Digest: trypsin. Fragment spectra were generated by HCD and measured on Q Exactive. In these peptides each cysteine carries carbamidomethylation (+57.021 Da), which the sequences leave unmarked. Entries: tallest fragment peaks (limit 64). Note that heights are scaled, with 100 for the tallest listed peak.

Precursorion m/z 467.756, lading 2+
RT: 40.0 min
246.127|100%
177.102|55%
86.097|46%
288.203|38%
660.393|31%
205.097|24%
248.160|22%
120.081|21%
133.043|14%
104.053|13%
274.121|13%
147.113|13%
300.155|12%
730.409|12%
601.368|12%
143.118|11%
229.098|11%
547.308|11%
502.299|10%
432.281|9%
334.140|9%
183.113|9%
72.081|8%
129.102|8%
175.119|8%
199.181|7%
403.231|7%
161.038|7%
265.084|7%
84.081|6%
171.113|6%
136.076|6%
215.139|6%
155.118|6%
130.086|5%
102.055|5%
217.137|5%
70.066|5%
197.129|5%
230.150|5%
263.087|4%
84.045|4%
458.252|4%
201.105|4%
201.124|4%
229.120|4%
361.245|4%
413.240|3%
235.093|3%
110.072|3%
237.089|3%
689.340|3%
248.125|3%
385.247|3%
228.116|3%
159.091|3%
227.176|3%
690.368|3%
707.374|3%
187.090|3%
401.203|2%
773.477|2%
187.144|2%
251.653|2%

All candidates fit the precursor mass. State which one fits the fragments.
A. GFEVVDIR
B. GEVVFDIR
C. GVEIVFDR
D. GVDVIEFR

GFEVVDIR, choice A.

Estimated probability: 90%
Assignments: 175.12: y1, 288.20: y2, 403.23: y3, 502.30: y4, 251.65: y4²⁺, 601.37: y5, 730.41: y6, 205.10: b2, 334.14: b3, 177.10: a2, 72.08: V immonium, 84.05: E-H2O immonium, 86.10: L/I immonium, 102.06: E immonium, 120.08: F immonium
Likely interfering peptide: CILDAITK (2+, m/z 467.26): 147.11: y1, 248.16: y2, 274.12: b2, 361.25: y3, 432.28: y4, 547.31: y5, 660.39: y6, 773.48: y7